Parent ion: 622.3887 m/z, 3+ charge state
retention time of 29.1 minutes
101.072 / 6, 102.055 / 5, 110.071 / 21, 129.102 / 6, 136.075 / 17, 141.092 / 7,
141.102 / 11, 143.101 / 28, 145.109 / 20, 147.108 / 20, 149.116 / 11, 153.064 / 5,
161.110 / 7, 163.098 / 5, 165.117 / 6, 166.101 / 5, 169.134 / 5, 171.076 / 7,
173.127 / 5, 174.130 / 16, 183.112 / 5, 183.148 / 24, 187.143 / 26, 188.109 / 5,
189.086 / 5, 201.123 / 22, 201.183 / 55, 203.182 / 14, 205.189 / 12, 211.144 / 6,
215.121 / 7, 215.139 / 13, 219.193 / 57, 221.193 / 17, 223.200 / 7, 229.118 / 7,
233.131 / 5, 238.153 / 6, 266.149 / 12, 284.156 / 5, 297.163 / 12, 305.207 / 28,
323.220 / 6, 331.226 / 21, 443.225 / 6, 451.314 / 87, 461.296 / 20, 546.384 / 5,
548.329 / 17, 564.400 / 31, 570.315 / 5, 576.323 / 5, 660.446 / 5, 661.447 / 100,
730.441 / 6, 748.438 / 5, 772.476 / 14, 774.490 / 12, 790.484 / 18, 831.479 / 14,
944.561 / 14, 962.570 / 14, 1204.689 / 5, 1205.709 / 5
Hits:
1. IK(itraq8)DLSTIEPLK(itraq8) (0.50)
2. LK(itraq8)DISTLEPLK(itraq8) (0.50)
Mass alone cannot separate the I and L versions.
Observed mass: 1864.144 Da
Ions assigned for the leading candidate: [(451.314, "y1"), (564.400, "y2"), (661.447, "y3"), (331.226, "y3^2"), (790.484, "y4"), (546.384, "b2"), (774.490, "b4"), (962.570, "b6"), (1204.689, "b8"), (772.476, "y4-18"), (944.561, "b6-18"), (748.438, "int(K(itraq8)DLS)"), (305.207, "cleaved tag")]

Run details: Proteins were digested with trypsin. Spectra from Q Exactive.